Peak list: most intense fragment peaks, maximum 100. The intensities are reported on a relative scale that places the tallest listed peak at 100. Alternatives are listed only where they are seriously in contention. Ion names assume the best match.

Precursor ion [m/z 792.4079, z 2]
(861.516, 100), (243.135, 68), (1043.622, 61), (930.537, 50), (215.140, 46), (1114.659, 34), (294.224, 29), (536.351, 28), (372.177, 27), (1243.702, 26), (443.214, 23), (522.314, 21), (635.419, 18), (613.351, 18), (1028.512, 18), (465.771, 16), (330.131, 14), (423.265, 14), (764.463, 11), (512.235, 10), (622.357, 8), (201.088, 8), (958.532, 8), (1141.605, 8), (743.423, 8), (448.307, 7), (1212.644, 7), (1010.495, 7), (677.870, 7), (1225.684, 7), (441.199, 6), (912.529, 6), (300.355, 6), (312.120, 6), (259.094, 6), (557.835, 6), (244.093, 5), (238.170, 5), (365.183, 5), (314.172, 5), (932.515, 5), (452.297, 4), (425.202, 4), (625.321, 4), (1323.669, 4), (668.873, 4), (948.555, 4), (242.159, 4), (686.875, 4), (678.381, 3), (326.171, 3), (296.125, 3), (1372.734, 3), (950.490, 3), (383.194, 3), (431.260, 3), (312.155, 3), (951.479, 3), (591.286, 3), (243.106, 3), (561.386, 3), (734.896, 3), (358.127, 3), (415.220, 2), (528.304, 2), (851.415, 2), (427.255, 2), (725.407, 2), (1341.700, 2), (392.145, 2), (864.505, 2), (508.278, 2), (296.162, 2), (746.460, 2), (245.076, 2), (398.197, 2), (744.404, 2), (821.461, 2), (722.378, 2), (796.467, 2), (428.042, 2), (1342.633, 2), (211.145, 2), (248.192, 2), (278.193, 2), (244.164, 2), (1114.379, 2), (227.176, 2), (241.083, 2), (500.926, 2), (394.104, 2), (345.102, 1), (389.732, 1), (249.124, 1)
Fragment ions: 201.088 -> EA internal, 215.140 -> a2, 241.083 -> EE-H2O internal, 243.135 -> b2, 259.094 -> EE internal, 294.224 -> y2, 296.162 -> EAL-H2O internal, 312.120 -> EEA-H2O internal, 314.172 -> EAL internal, 326.171 -> PEV internal, 330.131 -> EEA internal, 372.177 -> b3, 394.104 -> S(+79.97)PE internal, 415.220 -> a4, 423.265 -> y3, 425.202 -> b4-H2O, 431.260 -> y7++, 443.214 -> b4, 465.771 -> y8-H3PO4++, 522.314 -> y9-H3PO4++, 536.351 -> y4, 557.835 -> y10-H3PO4++, 622.357 -> y11-H3PO4++, 625.321 -> b6-H3PO4, 635.419 -> y5, 686.875 -> y12-H3PO4++, 722.378 -> b7-H3PO4, 743.423 -> precursor-H3PO4++, 764.463 -> y6, 851.415 -> b8-H3PO4, 861.516 -> y7, 930.537 -> y8-H3PO4, 950.490 -> b9-H3PO4, 1010.495 -> y8-H2O, 1028.512 -> y8, 1043.622 -> y9-H3PO4, 1114.659 -> y10-H3PO4, 1141.605 -> y9, 1212.644 -> y10, 1243.702 -> y11-H3PO4, 1323.669 -> y11-H2O, 1372.734 -> y12-H3PO4
Assignment: LEEALS(+79.97)PEVLELR(+6.02)
Est. probability: 0.99
Monoisotopic mass: 1582.7951 Da
Matched intensity: 79%
Cleavages seen: 10 of 12
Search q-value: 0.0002
Protein's organism: Homo sapiens
Precursor neutral mass: 1582.801 Da
Order taken from the database: L1-E2, L12-R13

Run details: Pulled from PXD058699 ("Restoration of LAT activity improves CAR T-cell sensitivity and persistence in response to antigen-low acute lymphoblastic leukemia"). Sample organism: Homo sapiens. Recorded for this sample: strain: Jurkat (CD22BBz CAR clone) co-incubated with NALM6; material: cells; time: 15 min co-incubation; extract: phosphopeptides (TiO2 and Fe-NTA enrichment); fraction: high pH fraction 11. Digest: trypsin. MS instrument: Q Exactive HF-X | fragmentation: HCD.